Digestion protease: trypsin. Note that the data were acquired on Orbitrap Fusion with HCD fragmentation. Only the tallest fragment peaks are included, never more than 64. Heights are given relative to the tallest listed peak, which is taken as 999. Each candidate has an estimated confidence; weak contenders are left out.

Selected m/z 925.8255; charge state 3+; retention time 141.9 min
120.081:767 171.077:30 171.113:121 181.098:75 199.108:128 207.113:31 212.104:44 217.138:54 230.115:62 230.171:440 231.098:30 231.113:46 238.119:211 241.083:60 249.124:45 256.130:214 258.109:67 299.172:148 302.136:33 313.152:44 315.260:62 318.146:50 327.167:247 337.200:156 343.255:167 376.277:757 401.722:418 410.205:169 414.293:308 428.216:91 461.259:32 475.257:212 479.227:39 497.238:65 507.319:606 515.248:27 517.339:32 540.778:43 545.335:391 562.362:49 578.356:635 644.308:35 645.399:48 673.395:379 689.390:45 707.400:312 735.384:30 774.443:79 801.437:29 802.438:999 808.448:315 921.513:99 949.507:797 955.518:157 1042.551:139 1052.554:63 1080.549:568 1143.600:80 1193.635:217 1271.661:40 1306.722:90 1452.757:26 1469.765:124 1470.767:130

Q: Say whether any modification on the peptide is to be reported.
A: Yes, modified as follows: a TMT 6/10/11-plex tag on the N-terminus and a TMT 6/10/11-plex tag on K21.

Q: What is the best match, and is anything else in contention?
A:
  [TMT6plex]-LAMQEFMILPTGATSFTEAMK[TMT6plex] 0.99

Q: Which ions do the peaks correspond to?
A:
120.081: imm. F
171.113: internal PT-CO
181.098: internal PT-H2O
199.108: internal PT
212.104: internal TGA-H2O
230.115: internal TGA
230.171: whole tag
231.098: internal TE
231.113: internal FT-H2O
238.119: internal PTG-H2O
249.124: internal FT
256.130: internal PTG
258.109: internal QE
302.136: internal TEA
315.260: a1
327.167: internal PTGA
343.255: b1
376.277: y1
414.293: b2
428.216: internal PTGAT
507.319: y2
515.248: internal PTGATS
517.339: a3
545.335: b3
578.356: y3
645.399: a4
673.395: b4
689.390: y4-H2O
707.400: y4
735.384: y12(2+)
774.443: a5
802.438: b5
808.448: y5
921.513: a6
949.507: b6
955.518: y6
1042.551: y7
1052.554: a7
1080.549: b7
1143.600: y8
1193.635: b8
1271.661: y10
1306.722: b9
1469.765: y12
1470.767: y12 iso1

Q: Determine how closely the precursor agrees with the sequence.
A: Theoretical m/z 925.8227; mass error +3.0 ppm.